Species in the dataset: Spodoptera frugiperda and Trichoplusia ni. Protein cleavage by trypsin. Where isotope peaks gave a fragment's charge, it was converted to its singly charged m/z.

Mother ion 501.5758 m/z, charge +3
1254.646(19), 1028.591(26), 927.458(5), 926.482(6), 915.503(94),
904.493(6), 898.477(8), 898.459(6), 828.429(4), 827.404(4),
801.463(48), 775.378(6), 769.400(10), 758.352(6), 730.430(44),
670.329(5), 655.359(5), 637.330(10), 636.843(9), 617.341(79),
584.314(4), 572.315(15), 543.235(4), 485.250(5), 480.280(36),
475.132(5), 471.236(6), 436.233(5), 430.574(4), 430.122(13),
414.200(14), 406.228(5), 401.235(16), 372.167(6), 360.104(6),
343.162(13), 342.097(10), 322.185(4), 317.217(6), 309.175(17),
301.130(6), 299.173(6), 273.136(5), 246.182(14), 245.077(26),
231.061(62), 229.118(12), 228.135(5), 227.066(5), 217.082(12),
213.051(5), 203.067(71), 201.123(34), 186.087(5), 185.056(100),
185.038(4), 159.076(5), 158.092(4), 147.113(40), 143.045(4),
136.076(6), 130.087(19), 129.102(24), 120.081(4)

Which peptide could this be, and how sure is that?
DDEDLNAIHYAVK (near certain)

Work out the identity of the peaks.
y(1)-H2O at 129.10; y(1)-NH3 at 130.09; immonium Y at 136.08; y(1) at 147.11; internal-NA-CO at 158.09; internal-NA at 186.09; internal-DL-CO at 201.12; a(2) at 203.07; b(2)-H2O at 213.05; internal-DE-CO at 217.08; internal-DE-H2O at 227.07; internal-LN at 228.14; internal-DL at 229.12; b(2) at 231.06; internal-DE at 245.08; y(2) at 246.18; internal-HY-CO at 273.14; internal-LNA at 299.17; internal-HY at 301.13; y(5)++ at 309.18; y(3) at 317.22; internal-AIH at 322.19; b(3)-H2O at 342.10; internal-DLN at 343.16; b(3) at 360.10; internal-HYA at 372.17; y(7)++ at 401.24; internal-DLNA at 414.20; internal-NAIH at 436.23; internal-HYAV at 471.24; b(4) at 475.13; y(4) at 480.28; internal-AIHY at 485.25; y(10)++ at 572.32; y(5) at 617.34; y(6) at 730.43; y(7) at 801.46; y(8)-NH3 at 898.48; y(8) at 915.50; y(9) at 1028.59; y(11)-H2O at 1254.65

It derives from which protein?
Uncharacterized protein LOC113500911 (LOC113500911, A0A7E5WAG9, Trichoplusia ni), residues 659 to 671.

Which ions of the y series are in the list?
y1, y2, y3, y4, y5, y6, y7, y8, y9 and y10.

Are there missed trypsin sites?
The peptide contains none.

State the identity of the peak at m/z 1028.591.
The peak at m/z 1028.591 is y(9): the last 9 residues (LNAIHYAVK), charge 1+.